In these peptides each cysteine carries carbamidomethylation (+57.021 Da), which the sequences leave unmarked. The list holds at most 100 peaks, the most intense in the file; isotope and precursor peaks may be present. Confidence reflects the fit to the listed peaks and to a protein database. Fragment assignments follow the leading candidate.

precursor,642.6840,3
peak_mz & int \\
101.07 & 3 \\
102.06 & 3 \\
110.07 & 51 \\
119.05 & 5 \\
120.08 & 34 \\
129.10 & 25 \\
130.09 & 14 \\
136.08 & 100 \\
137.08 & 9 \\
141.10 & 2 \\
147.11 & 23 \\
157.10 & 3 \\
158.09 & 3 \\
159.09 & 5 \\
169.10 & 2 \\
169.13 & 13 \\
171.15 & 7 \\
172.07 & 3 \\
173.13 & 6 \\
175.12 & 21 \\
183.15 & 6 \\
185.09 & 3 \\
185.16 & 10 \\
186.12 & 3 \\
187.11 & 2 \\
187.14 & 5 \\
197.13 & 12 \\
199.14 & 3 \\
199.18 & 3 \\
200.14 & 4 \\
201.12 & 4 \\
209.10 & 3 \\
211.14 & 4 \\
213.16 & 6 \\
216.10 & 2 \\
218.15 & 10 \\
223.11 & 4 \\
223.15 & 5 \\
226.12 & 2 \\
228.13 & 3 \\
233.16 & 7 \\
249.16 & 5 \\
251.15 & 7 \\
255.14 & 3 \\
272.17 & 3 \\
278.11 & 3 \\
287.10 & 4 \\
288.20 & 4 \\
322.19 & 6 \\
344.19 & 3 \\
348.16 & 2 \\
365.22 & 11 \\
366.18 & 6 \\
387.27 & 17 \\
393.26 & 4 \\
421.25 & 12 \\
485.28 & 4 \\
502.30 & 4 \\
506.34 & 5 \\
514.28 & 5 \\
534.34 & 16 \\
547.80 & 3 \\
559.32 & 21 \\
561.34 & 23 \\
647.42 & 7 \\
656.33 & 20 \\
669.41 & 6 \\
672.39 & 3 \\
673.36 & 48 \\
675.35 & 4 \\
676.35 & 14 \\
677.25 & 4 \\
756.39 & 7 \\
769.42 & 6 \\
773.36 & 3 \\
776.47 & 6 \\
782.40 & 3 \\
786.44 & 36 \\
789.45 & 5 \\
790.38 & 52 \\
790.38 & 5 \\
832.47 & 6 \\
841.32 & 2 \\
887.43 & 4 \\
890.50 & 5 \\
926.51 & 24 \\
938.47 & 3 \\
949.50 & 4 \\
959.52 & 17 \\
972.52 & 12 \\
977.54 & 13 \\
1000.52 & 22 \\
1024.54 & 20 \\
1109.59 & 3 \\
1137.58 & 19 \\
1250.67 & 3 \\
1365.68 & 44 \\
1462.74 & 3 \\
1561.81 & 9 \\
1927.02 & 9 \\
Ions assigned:
y1	175.12
y2	288.20
y3	387.27
y4	502.30
y5	559.32
y6	673.36
y7	786.44
y8	949.50
b2	213.16
b4	421.25
b5	534.34
b6	647.42
b7	776.47
b8	890.50
b9	977.54
y1-NH3	158.09
y6-NH3	656.33
y7-NH3	769.42
b9-H2O	959.52
a2	185.16
a4	393.26
a5	506.34
NG internal	172.07
LN-CO internal	200.14
AH internal	209.10
HI-CO internal	223.15
LN internal	228.13
HI internal	251.15
NGD internal	287.10
AHI internal	322.19
immonium E	102.06
immonium H	110.07
immonium Y	136.08
immonium Y 13C	137.08
Sequence: LVAHIIENSYLNGDVIR, 0.99
Precursor error: -3.6 ppm | Backbone bonds with an ion: 14 of 16 | Measured neutral mass: 1925.030 Da | Order not shown by the fragments: L1-V2, A3-H4

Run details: Protease: trypsin. Which instrument? Q Exactive. Fragment m/z values are singly charged equivalents where a charge could be assigned, and as recorded otherwise.